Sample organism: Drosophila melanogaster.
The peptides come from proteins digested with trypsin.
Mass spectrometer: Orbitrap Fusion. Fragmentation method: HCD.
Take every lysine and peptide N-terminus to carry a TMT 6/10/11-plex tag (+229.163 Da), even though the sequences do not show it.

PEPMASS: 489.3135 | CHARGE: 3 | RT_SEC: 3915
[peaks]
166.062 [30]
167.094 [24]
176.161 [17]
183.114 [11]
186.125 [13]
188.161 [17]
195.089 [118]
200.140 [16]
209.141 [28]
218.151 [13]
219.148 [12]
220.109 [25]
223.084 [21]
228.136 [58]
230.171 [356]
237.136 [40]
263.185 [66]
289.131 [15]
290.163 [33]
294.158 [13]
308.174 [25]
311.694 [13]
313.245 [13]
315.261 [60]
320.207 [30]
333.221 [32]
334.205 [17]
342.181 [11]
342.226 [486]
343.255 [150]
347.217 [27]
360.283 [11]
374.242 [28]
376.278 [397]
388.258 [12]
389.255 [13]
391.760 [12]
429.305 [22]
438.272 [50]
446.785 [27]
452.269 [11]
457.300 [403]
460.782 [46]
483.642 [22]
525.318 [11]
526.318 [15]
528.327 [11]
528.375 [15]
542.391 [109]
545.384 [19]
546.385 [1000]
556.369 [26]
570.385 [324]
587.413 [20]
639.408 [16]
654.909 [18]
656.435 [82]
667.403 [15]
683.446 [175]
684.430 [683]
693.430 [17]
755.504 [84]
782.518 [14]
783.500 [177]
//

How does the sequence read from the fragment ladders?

Precursor neutral mass is 1464.919 Da (m/z 489.3135, charge state 3+).

y fragments, read from the C-terminus, starting with one water and one proton (19.018):
y1 376.278: +357.260 = K(+229.16)
y3 546.385: +170.107 = possibly A + V, or G + L/I
y4 683.446: +137.061 = H
y5 782.518: +99.072 = V
MH+ minus the last y ion: 683.41 = unidentified residues

b series, N-terminal residue first, counted from a proton (1.007):
b1 343.255: +342.248 = L/I with the terminal +229.16
b2 457.300: +114.045 = N
b3 570.385: +113.085 = L/I
b4 684.430: +114.045 = N
b5 783.500: +99.070 = V

Partial sequence: LNLNVH[gap 170.107]K. Each L may be isoleucine.

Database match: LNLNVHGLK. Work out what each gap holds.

170.107 = GL (calculated 170.106)
Peptide mass: 1464.918 Da (calculated).

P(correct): 99%
Fragment ions:
167.094 HG-CO internal
195.089 HG internal
200.140 NL-CO internal
209.141 VH-CO internal
228.136 NL internal
230.171 intact tag
237.136 VH internal
294.158 VHG internal
308.174 HGL internal
315.261 a1
342.181 NLN internal
342.226 y4(2+)
343.255 b1
376.278 y1
391.760 y5(2+)
429.305 a2
452.269 b6-NH3(2+)
457.300 b2
460.782 b6(2+)
483.642 precursor-NH3(3+)
528.375 y3-H2O
542.391 a3
546.385 y3
570.385 b3
656.435 a4
667.403 b4-NH3
683.446 y4
684.430 b4
755.504 a5
782.518 y5
783.500 b5